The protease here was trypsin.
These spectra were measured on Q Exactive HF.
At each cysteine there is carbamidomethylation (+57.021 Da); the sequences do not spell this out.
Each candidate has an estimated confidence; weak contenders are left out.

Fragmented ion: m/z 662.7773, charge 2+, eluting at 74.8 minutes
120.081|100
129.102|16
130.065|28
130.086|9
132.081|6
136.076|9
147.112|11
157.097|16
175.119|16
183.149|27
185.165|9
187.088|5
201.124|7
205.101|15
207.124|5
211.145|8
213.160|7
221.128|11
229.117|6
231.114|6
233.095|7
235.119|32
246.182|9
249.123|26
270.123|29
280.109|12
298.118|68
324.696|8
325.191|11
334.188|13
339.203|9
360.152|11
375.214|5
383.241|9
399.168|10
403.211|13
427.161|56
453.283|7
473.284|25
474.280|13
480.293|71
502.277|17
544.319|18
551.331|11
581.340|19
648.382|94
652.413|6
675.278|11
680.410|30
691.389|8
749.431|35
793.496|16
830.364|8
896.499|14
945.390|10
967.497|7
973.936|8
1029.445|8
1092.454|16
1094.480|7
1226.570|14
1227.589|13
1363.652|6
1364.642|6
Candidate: TMFDNFYACR 0.90
PTMs: only the fixed ones | Elemental formula: C58H81N15O17S2 | Theoretical neutral mass: 1323.5376 Da | Precursor mass error: +1.8 ppm | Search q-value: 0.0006 | Measured neutral mass: 1323.540 Da
Peaks accounted for:
m/z 120.081: imm F
m/z 136.076: imm Y
m/z 175.119: y1+
m/z 205.101: a2+
m/z 233.095: b2+
m/z 830.364: y6+
m/z 945.390: y7+
m/z 1092.454: y8+